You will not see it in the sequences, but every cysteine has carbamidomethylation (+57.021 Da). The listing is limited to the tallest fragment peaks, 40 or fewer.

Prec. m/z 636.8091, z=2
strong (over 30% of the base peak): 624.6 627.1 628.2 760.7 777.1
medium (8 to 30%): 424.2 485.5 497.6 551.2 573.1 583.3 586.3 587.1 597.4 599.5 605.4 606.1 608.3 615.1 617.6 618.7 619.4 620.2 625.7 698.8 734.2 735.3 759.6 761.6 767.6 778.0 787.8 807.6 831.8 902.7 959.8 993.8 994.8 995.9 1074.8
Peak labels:
y5: 597.4
p-18^2: 628.2
y6: 760.7
y6 13C: 761.6
y7: 831.8
y8: 902.7
y9: 959.8
y10: 1074.8
ID: TPDGAAYLSYSK (confidence 99%)
PTMs: none; Calculated mass: 1271.6034 Da; Share of listed intensity explained: 28%; Backbone bonds with an ion: 6 of 11; Observed mass: 1271.604 Da

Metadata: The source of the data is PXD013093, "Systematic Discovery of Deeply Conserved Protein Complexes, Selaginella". Source organism: Selaginella moellendorffii. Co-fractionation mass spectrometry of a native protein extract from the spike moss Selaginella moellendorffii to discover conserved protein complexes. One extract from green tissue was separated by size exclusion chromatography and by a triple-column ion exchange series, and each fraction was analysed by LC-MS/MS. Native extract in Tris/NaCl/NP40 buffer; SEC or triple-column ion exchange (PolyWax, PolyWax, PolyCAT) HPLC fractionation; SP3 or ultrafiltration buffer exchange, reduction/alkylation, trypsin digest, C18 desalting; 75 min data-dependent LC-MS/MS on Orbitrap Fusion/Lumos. The protein sample was treated with trypsin for digestion. Data were collected on Orbitrap Fusion Lumos. MS2 resolution: low (0.5 m/z tolerance).